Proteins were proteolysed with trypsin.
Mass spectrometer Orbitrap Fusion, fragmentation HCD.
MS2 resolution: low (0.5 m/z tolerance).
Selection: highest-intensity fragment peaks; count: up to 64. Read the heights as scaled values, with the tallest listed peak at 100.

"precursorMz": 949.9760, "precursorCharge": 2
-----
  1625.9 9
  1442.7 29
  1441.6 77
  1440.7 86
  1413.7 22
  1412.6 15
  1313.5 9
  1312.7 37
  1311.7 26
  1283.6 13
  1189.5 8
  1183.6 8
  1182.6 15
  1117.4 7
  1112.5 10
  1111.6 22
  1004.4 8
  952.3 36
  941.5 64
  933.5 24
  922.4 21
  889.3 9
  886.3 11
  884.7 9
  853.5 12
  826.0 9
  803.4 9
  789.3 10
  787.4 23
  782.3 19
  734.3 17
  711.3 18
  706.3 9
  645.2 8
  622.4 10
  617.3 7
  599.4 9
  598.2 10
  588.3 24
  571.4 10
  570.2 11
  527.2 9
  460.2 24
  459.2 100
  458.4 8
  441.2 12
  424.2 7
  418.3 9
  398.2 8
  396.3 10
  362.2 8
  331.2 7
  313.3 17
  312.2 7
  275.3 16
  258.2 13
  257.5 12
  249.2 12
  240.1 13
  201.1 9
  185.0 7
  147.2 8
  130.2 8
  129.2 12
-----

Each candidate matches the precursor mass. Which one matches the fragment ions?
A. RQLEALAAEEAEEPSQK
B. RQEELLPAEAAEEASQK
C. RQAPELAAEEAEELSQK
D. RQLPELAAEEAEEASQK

Select A (RQLEALAAEEAEEPSQK). How many b and y ions match? 16 for A, 5 for B, 4 for C and 5 for D.

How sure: 0.99
Fragment matches: y1 at 147.2; y2 at 275.3; y3 at 362.2; y4 at 459.2; y5 at 588.3; y10 at 1117.4; b3 at 398.2; b4 at 527.2; b5 at 598.2; b6 at 711.3; b7 at 782.3; b8 at 853.5; b10 at 1111.6; b11 at 1182.6; b12 at 1311.7; b13 at 1440.7; y2-NH3 at 258.2; y4-H2O at 441.2; a1 or y1-H2O at 129.2; y5-H2O or a5 at 570.2; y12-H2O or a12 at 1283.6; precursor-H2O^2 at 941.5; y4 iso1 at 460.2; b10 iso1 at 1112.5; b11 iso1 at 1183.6; b13 iso1 at 1441.6